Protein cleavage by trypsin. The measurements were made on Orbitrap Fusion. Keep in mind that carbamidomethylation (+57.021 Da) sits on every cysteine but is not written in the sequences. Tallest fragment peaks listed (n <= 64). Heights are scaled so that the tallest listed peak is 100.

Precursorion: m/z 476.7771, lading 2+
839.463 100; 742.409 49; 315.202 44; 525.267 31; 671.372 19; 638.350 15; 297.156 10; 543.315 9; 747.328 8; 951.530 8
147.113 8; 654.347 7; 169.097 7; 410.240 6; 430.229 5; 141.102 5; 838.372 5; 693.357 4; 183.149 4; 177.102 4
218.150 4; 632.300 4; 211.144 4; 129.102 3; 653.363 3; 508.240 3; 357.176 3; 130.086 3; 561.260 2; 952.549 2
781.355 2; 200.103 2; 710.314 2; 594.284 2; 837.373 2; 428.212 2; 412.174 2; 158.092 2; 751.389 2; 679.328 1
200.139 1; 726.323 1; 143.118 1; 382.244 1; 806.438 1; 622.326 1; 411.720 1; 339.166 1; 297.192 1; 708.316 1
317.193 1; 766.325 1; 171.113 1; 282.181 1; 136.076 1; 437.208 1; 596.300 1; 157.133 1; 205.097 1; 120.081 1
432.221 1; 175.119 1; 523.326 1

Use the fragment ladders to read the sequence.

Precursor record: m/z 476.7771 | charge 2+ | neutral mass 951.540 Da.

Here is the y series, read from the C-terminus and starting from water plus a proton (19.018):
y1 147.113: +128.095 = K
y2 218.150: +71.037 = A
y3 315.202: +97.052 = P
y4 430.229: +115.027 = D
y5 543.315: +113.086 = L/I
y6 671.372: +128.057 = Q
y7 742.409: +71.037 = A
y8 839.463: +97.054 = P
Intact peptide (MH+) less the final y ion: 113.08 = L/I

Here is the b series, read from the N-terminus and starting from a proton (1.007):
b2 211.144: +210.137 = a gap that may be L/I + P (this step gives no order)
b3 282.181: +71.037 = A
b4 410.240: +128.059 = Q
b5 523.326: +113.086 = L/I
b6 638.350: +115.024 = D
b8 806.438: +168.088 = a gap that may be A + P (this step gives no order)
Step from the final b ion to the whole peptide (MH+ - H2O): 128.10 = K

Match = IPAQIDPAK, mass (calc.) = 951.539 Da. These steps cannot tell L from I.

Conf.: high
Identified fragments: 129.102 y(1)-18 | 130.086 y(1)-17 | 141.102 internal-PA-28 | 147.113 y(1) | 169.097 internal-PA | 183.149 a(2) | 200.103 internal-AQ | 200.139 y(2)-18 | 211.144 b(2) | 218.150 y(2) | 282.181 b(3) | 297.156 internal-PAQ | 297.192 y(3)-18 | 315.202 y(3) | 357.176 internal-QID | 382.244 a(4) | 410.240 b(4) | 411.720 y(8)-17^2 | 428.212 internal-AQID | 430.229 y(4) | 523.326 b(5) | 525.267 internal-PAQID | 543.315 y(5) | 638.350 b(6) | 653.363 y(6)-18 | 654.347 y(6)-17 | 671.372 y(6) | 742.409 y(7) | 806.438 b(8) | 839.463 y(8) | 952.549 p